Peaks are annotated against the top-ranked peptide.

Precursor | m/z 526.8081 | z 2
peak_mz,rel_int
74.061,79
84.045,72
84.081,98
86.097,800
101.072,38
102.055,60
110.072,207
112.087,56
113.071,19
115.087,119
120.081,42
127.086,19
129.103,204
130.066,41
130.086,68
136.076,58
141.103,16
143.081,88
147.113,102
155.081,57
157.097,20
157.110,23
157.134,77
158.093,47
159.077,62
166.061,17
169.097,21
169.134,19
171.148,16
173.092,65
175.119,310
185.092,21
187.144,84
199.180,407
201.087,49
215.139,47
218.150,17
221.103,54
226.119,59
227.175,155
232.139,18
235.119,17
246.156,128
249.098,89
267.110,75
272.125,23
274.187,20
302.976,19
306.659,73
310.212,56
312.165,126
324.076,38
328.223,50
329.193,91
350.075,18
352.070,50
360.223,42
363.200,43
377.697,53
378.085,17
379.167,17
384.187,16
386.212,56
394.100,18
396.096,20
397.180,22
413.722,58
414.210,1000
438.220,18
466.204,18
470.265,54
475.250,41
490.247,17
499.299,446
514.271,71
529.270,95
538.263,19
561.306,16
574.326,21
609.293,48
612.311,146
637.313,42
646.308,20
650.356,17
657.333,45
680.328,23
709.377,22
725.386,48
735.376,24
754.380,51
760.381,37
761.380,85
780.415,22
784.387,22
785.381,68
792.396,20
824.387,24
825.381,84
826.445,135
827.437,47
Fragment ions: 74.061 immonium T, 84.081 immonium K-NH3, 86.097 immonium L/I, 110.072 immonium H, 129.103 y1-H2O, 130.086 y1-NH3, 147.113 y1, 199.180 a2, 218.150 y2, 227.175 b2, 306.659 y6^2, 310.212 b3-H2O, 328.223 b3, 360.223 y4, 363.200 y7^2, 413.722 y8^2, 470.265 y9^2, 475.250 y5, 612.311 y6, 725.386 y7, 826.445 y8
Candidate sequences:
* LLTIHDAAAK (confidence 99%)
Modified residues: none; Calculated monoisotopic mass: 1051.6026 Da; Error: -0.9 ppm; Intensity explained: 36%; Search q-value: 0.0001; Protein: Transcritional regulator (FRAAL6128, Q0RCS3); Position in protein: 199-208; Order taken from the database: none

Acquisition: The specimen is from Frankia alni ACN14a. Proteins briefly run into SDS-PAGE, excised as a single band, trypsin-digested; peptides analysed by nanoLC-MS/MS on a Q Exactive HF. Recorded for this sample: strain: ACN14a. Proteolysis: trypsin.